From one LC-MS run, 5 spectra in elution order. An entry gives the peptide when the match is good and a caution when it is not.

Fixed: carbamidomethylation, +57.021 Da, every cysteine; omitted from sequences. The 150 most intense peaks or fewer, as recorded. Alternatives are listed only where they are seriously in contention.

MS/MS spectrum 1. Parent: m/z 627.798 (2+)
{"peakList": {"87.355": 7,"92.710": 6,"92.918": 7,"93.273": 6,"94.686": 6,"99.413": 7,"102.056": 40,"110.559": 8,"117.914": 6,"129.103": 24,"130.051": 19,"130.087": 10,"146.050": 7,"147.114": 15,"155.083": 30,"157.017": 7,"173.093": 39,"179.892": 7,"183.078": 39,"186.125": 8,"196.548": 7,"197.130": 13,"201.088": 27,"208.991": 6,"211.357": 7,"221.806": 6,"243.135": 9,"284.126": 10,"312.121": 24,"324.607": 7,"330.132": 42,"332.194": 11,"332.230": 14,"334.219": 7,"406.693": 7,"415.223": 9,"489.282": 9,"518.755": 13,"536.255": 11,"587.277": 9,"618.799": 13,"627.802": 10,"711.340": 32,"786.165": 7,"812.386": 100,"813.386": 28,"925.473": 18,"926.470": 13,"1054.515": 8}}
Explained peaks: y1 at 147.114, y3 at 332.230, y6 at 711.340, y7 at 812.386, y7^2 at 406.693, y8 at 925.473, y9 at 1054.515, b2 at 201.088, b3 at 330.132, y1-H2O at 129.103, y1-NH3 at 130.087, y9-H2O^2 at 518.755, b2-H2O at 183.078, b3-H2O at 312.121, a1 at 102.056, a2 at 173.093, precursor-H2O^2 at 618.799, precursor^2 at 627.802, int GK at 186.125, int EI at 243.135, int AEIT at 415.223, y7 13C at 813.386, y8 13C at 926.470
Best hit: EAEITTM[+31.9898]DGKK
Match probability: 0.85
Lower-ranked matches: other, 0.15
Monoisotopic mass: 1253.5809 Da
Matched intensity: 70%
Bonds covered: 6 of 10
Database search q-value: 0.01
Order taken from the database: E1-A2, T6-D8, G9-K10

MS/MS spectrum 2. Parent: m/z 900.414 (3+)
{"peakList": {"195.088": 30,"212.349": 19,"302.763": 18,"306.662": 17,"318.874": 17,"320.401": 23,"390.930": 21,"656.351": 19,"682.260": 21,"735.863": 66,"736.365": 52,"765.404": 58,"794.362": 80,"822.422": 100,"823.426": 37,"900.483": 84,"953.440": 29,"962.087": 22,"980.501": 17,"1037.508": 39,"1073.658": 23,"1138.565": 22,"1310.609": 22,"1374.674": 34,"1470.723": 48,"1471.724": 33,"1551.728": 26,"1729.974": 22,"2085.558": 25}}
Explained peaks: y8 at 765.404, y9 at 822.422, y11 at 980.501, y12 at 1037.508, y13 at 1138.565, y15 at 1310.609, y18 at 1551.728, y22^2 at 953.440, b2 at 195.088, b8 at 794.362, y9 13C at 823.426
Best hit: GHP[+15.9949]GLQGMP[+15.9949]GPSGPSGDTGSAGPNGPAGPR
Match probability: 0.30
Lower-ranked matches: GHPGLQGM[+15.9949]P[+15.9949]GPSGPSGDTGSAGPNGPAGPR, 0.05; other, 0.65
Localization is not certain.

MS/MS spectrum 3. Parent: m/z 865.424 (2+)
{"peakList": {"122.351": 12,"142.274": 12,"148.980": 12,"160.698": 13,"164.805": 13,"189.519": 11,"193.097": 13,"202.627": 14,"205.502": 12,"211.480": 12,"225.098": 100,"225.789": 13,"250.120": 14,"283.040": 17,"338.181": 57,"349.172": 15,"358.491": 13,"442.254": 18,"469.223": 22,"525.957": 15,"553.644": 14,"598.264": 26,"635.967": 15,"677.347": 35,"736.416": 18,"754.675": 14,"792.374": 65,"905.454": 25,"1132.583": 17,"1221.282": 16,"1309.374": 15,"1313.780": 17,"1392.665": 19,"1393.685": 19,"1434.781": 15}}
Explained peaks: y3 at 349.172, y7 at 677.347, y8 at 792.374, y9 at 905.454, y11 at 1132.583, y13 at 1392.665, b2 at 225.098, b3 at 338.181, b4 at 469.223, b5 at 598.264
Best hit: SHLMEVQLN[+0.9840]GGTISDK
Match probability: 0.99
Lower-ranked matches: none found
Monoisotopic mass: 1728.8353 Da
Matched intensity: 52%
Bonds covered: 8 of 15
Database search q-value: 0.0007
From protein: Large ribosomal subunit protein uL3 (RPL3, A0A671X145)
Species: Sparus aurata
Order taken from the database: S1-H2, V6-Q7, G10-I13, S14-K16

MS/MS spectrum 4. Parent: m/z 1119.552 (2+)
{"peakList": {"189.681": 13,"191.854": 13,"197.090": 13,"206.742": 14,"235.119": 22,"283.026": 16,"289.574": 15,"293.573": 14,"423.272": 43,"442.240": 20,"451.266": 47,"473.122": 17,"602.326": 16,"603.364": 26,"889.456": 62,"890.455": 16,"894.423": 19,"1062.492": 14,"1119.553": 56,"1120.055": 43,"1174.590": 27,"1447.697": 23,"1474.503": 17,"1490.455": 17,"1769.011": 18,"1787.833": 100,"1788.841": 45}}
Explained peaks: y5 at 603.364, y8 at 889.456, y11 at 1174.590, y14 at 1447.697, y17 at 1787.833, y17^2 at 894.423, b4 at 451.266, a4 at 423.272, precursor^2 at 1119.553, int HP at 235.119, y8 13C at 890.455, precursor^2 13C at 1120.055, y17 13C at 1788.841
Best hit: ITVHPGWTGDLGN[+0.9840]GNDIAIMR
Match probability: 0.90
Lower-ranked matches: none found
Monoisotopic mass: 2237.0899 Da
Matched intensity: 71%
Bonds covered: 5 of 20
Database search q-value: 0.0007
Order taken from the database: I1-H4, P5-W7, T8-D10, L11-N13, G14-D16, I17-R21

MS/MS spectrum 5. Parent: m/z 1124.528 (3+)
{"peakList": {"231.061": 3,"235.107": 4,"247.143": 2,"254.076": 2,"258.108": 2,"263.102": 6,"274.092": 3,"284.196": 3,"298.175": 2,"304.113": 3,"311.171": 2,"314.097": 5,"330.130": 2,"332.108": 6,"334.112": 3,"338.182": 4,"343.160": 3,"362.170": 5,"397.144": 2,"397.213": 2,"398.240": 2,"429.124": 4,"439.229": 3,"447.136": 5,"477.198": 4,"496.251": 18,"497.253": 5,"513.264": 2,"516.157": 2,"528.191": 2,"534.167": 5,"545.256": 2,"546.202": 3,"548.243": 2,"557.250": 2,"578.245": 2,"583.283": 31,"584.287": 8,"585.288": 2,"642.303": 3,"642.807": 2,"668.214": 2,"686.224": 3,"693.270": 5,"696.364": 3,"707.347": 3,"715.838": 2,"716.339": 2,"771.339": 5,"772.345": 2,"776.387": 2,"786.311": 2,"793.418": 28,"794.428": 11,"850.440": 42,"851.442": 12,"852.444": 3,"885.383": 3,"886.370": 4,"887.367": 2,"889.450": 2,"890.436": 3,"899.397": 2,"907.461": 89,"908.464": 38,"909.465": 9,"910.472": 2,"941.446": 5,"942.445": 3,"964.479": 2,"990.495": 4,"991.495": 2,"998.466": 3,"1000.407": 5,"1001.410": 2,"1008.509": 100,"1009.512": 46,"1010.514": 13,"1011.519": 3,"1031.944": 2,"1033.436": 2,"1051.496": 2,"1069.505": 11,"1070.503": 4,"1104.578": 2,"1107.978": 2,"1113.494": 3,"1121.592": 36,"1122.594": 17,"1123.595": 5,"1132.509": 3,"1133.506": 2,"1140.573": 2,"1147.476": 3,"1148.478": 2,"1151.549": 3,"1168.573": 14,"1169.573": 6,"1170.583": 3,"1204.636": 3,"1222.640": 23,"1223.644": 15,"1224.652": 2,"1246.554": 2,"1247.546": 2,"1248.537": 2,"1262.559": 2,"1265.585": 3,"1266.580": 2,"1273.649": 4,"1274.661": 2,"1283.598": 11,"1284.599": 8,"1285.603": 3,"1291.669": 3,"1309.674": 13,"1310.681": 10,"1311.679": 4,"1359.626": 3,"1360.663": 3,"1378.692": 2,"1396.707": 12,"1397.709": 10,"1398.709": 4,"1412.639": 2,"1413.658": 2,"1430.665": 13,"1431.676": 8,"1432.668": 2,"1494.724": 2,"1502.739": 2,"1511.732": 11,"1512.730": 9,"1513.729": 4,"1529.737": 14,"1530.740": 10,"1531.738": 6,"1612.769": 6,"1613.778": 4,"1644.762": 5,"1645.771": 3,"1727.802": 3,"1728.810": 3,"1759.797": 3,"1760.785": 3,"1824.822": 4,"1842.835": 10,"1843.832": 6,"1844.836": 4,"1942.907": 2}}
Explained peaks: y2 at 338.182, y3 at 439.229, y4 at 496.251, y5 at 583.283, y6 at 696.364, y7 at 793.418, y7^2 at 397.213, y8 at 850.440, y9 at 907.461, y10 at 1008.509, y11 at 1121.592, y12 at 1222.640, y13 at 1309.674, y14 at 1396.707, y15 at 1511.732, y16 at 1612.769, y17 at 1727.802, y18 at 1842.835, b3 at 284.196, b4 at 398.240, b5 at 513.264, b7 at 707.347, b9 at 941.446, b10 at 1069.505, b11 at 1168.573, b12 at 1283.598, b12^2 at 642.303, b13 at 1430.665, b13^2 at 715.838, b14 at 1529.737, b15 at 1644.762, b16 at 1759.797, b19^2 at 1031.944, y7-NH3 at 776.387, y9-H2O at 889.450, y9-NH3 at 890.436, y10-H2O at 990.495, y12-H2O at 1204.636, y13-H2O at 1291.669, y14-H2O at 1378.692, y18-H2O at 1824.822, b10-H2O at 1051.496, b11-NH3 at 1151.549, b12-H2O at 1265.585, a11 at 1140.573, int DD at 231.061, int SF at 235.107, int FV at 247.143, int DF at 263.102, int PIS at 298.175, int TDS at 304.113, int DDT-H2O at 314.097, int VDD at 330.130, int DDT at 332.108, int LNN[+0.9840] at 343.160, int VDF at 362.170, int N[+0.9840]GHS at 397.144, int DDTD at 447.136, int DFVD at 477.198, y4 13C at 497.253, y5 13C at 584.287, y5 13C2 at 585.288, b12^2 13C at 642.807, b13^2 13C at 716.339, y7 13C at 794.428, y8 13C at 851.442, y8 13C2 at 852.444, y9 13C at 908.464, y9 13C2 at 909.465, y9 13C3 at 910.472, b9 13C at 942.445, y10-H2O 13C at 991.495, y10 13C at 1009.512, y10 13C2 at 1010.514, y10 13C3 at 1011.519, b10 13C at 1070.503, y11 13C at 1122.594, y11 13C2 at 1123.595, b11 13C at 1169.573, b11 13C2 at 1170.583, y12 13C at 1223.644, y12 13C2 at 1224.652, b12-H2O 13C at 1266.580, b12 13C at 1284.599, b12 13C2 at 1285.603, y13 13C at 1310.681, y13 13C2 at 1311.679, y14 13C at 1397.709, y14 13C2 at 1398.709, b13 13C at 1431.676, b13 13C2 at 1432.668, y15 13C at 1512.730, y15 13C2 at 1513.729, b14 13C at 1530.740, b14 13C2 at 1531.738, y16 13C at 1613.778, b15 13C at 1645.771, y17 13C at 1728.810, y18 13C at 1843.832, y18 13C2 at 1844.836
Best hit: GILNN[+0.9840]GHSFQVDFVDDTDSSTLTGGPISGTYR
Match probability: 0.98
Lower-ranked matches: none found
Monoisotopic mass: 3370.5590 Da
Matched intensity: 88%
Bonds covered: 26 of 31
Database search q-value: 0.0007
From protein: Carbonic anhydrase (cahz, A0A671VMP8)
Species: Sparus aurata
Order taken from the database: G1-L3, G6-H7, S8-F9, Y31-R32

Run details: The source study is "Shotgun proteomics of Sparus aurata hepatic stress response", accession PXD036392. This one is from Sparus aurata. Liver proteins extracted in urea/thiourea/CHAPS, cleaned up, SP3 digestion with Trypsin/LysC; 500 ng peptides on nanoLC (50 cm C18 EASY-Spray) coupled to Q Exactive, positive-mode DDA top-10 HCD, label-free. The digesting enzyme was trypsin. Acquisition was done on Q Exactive.